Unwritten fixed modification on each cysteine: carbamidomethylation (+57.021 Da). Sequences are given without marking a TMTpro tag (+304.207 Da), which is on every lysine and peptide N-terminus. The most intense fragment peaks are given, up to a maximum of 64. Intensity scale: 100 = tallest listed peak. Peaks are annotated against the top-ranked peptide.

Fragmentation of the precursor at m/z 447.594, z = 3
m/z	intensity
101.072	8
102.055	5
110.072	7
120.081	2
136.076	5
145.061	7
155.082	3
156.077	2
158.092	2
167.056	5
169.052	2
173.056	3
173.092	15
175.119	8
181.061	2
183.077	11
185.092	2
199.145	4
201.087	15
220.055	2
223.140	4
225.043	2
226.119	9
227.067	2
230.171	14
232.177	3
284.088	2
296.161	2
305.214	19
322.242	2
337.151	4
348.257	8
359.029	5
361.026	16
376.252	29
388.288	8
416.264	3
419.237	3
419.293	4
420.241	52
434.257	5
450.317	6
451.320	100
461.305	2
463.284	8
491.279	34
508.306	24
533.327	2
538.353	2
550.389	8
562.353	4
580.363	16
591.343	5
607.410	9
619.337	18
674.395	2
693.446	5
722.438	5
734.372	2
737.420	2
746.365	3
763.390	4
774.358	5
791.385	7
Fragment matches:
451.32 → y1+ +K
550.39 → y2+ +V
607.41 → y3+ +G
722.44 → y4+ +N[+0.9840]
420.24 → b1+ +D
491.28 → b2+ +A
619.34 → b3+ +Q
791.39 → b5+ +N[+0.9840]G
774.36 → b5-NH3+
463.28 → a2+
591.34 → a3+
763.39 → a5+
145.06 → int N[+0.9840]G-CO
173.06 → int N[+0.9840]G
101.07 → Q immonium
305.21 → whole tag
Matches: {"DAQN[+0.9840]GVK": "very high, 99%"}
Formula: C45[13C]14H99N11[15N]4O19
Calculated mass: 1339.7593 Da
Explained intensity: 50%
Backbone bonds with an ion: 6 of 6
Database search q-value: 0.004
Precursor neutral mass: 1339.760 Da
Residues the ladder does not order: none

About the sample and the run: The material is from Arabidopsis thaliana. The sample: material: seedlings; medium: MS solid medium. The peptides come from proteins digested with trypsin. Mass spectrometer: Q Exactive HF. Fragmentation method: HCD.